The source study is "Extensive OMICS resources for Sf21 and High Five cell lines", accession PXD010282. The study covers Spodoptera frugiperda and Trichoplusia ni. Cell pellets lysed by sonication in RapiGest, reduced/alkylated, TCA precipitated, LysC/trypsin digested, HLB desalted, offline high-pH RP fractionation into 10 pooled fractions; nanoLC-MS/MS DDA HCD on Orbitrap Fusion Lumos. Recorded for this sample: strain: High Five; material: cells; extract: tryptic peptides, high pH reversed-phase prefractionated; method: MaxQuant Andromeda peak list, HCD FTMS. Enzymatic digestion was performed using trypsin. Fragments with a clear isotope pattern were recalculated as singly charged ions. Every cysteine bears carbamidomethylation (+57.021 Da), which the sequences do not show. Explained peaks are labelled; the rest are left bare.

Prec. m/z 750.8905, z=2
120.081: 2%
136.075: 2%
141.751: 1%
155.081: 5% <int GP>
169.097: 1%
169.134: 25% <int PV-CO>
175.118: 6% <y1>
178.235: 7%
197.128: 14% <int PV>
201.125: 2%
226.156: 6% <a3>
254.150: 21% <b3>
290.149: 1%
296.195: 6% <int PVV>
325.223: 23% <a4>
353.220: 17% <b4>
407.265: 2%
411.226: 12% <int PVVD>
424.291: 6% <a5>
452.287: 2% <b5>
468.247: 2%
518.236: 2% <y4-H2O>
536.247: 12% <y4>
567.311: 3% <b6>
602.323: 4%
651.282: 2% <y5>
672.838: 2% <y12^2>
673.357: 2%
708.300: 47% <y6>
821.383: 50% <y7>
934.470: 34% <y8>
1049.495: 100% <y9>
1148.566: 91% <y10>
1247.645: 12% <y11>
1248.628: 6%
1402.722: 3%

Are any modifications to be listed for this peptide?
No, there is none to report.

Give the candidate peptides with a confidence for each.
VGPVVDILGDEMTR (99%)

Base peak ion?
The signal at m/z 1049.495 corresponds to y9, namely the last 9 residues (DILGDEMTR), charge 1+.

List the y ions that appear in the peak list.
y1, y4, y5, y6, y7, y8, y9, y10, y11 and y12.